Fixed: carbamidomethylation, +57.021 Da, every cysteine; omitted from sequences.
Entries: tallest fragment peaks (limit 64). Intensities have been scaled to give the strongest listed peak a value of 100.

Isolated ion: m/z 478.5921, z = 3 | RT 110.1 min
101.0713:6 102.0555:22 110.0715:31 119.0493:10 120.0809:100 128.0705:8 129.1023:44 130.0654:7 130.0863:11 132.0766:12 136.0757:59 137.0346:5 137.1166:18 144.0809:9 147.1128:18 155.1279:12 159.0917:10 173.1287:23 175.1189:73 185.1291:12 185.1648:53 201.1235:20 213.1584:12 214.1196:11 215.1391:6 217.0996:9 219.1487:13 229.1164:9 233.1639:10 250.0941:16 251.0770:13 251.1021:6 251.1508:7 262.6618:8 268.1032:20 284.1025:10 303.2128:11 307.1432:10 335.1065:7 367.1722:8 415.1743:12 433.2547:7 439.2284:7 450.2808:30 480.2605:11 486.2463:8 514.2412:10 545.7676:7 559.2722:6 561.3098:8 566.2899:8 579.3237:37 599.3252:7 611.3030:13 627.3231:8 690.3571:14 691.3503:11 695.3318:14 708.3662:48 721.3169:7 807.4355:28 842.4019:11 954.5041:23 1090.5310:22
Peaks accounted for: {"y1+": 175.12, "y2+": 303.21, "y3+": 450.28, "y4+": 579.32, "y5+": 708.37, "y6+": 807.44, "y7+": 954.50, "b4+": 480.26, "b5+": 627.32, "y3-NH3+": 433.25, "y4-H2O+": 561.31, "y5-H2O+": 690.36, "a1+": 129.10, "a5+": 599.33, "int VE-CO": 201.12, "int VE": 229.12, "imm(E)": 102.06, "imm(H)": 110.07, "imm(F)": 120.08}
Candidate: [Carbamyl]-LVSHFVEEFKR [near certain, 99%]
Modified residues: carbamylation on the N-terminus
Calculated monoisotopic mass: 1432.7463 Da
Mass error: +5.7 ppm
Intensity explained: 48%
Bonds covered: 7 of 10
Taxon: Homo sapiens
Precursor neutral mass: 1432.754 Da
Stretches of unproven order: L1-H4

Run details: Organism(s): Homo sapiens. Recorded for this sample: material: breast tumour tissue (FFPE) spiked with super-SILAC mix. The peptides come from proteins digested with trypsin. Fragmentation by HCD.